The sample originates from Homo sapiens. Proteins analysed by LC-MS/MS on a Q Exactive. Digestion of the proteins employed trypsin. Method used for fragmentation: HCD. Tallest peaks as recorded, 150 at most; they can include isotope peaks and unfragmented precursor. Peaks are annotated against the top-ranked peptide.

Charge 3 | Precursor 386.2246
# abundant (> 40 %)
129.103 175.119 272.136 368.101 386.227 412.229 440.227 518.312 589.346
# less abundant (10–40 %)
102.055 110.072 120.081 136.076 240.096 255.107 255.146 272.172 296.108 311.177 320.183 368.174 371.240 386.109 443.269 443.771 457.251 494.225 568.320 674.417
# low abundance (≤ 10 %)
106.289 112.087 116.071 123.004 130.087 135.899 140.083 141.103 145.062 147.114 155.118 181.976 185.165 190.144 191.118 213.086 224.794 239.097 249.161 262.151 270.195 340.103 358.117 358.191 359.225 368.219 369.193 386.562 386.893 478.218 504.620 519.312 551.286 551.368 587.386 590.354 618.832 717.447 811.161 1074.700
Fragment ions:
272.14  b2
589.35  y5
386.23  precursor³⁺
440.23  b4
518.31  y4
175.12  y1
412.23  a4
272.17  y2
120.08  imm F
371.24  y3
568.32  b5
443.27  y8²⁺
320.18  b6²⁺
311.18  b6-H2O²⁺
255.11  b2-NH3
443.77  y8²⁺ isotope
255.15  y2-NH3
359.23  y6²⁺
369.19  b3
590.35  y5 isotope
519.31  y4 isotope
112.09  imm R-NH3
717.45  y6
386.89  precursor³⁺ 2nd isotope
386.56  precursor³⁺ isotope
213.09  DP internal
What it could be: {"RDPAKAFVPR": "99%"}
Modifications: none | Molecular formula: C52H85N17O13 | Monoisotopic mass: 1155.6513 Da | Mass error: +0.6 ppm | Intensity explained: 57% | Backbone bonds with an ion: 8 of 9 | Source protein: Glycogen phosphorylase, brain form (PYGB, P11216)